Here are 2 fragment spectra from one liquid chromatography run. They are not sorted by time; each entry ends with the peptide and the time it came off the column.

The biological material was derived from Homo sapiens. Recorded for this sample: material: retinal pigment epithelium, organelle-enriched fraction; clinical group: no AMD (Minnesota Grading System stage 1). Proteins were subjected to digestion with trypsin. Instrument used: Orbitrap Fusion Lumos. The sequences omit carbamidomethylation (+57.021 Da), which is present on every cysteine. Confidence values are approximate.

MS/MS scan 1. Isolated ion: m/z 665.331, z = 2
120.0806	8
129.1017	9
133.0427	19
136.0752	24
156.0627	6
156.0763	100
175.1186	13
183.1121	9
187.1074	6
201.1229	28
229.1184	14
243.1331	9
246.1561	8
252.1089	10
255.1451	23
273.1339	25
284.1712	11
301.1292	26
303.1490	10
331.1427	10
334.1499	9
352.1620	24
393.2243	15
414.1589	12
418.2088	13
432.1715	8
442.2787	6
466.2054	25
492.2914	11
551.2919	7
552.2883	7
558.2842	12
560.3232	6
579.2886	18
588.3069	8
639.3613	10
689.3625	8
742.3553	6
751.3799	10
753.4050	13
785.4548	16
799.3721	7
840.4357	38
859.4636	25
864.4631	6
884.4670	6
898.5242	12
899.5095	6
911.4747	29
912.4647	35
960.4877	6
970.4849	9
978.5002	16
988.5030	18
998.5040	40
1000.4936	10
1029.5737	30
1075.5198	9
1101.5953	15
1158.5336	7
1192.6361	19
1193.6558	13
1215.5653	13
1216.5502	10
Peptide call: DVHNIYGLYVH (near certain, 99%)
Matched peaks: 136.0752 -> immonium Y; 156.0763 -> y1; 187.1074 -> a2; 255.1451 -> y2; 334.1499 -> b3-H2O; 352.1620 -> b3; 418.2088 -> y3; 466.2054 -> b4; 551.2919 -> a5; 558.2842 -> y9²⁺; 579.2886 -> b5; 588.3069 -> y5; 742.3553 -> b6; 751.3799 -> y6; 799.3721 -> b7; 864.4631 -> y7; 884.4670 -> a8; 912.4647 -> b8; 978.5002 -> y8; 1075.5198 -> b9
Elution time: 67.8 minutes

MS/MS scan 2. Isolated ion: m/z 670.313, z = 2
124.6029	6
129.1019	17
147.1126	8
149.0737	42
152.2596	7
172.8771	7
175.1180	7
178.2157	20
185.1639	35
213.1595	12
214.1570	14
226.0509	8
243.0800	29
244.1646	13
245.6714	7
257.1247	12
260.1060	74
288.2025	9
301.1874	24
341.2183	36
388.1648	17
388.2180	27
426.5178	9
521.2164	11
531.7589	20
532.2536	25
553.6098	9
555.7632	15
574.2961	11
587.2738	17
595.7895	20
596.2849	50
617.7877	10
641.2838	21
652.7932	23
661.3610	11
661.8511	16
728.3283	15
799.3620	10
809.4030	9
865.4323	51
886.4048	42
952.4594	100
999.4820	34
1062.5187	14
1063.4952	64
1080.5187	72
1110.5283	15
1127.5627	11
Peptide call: MQQSGHPWSGPK (near certain, 99%)
Matched peaks: 129.1019 -> y1-H2O; 147.1126 -> y1; 243.0800 -> b2-NH3; 244.1646 -> y2; 257.1247 -> int(QQ); 260.1060 -> b2; 301.1874 -> y3; 388.1648 -> b3; 388.2180 -> y4; 531.7589 -> y10-H2O²⁺; 532.2536 -> y10-NH3²⁺; 574.2961 -> y5; 595.7895 -> y11-H2O²⁺; 596.2849 -> y11-NH3²⁺; 865.4323 -> y8; 952.4594 -> y9; 1062.5187 -> y10-H2O; 1063.4952 -> y10-NH3; 1080.5187 -> y10
Elution time: 24.3 minutes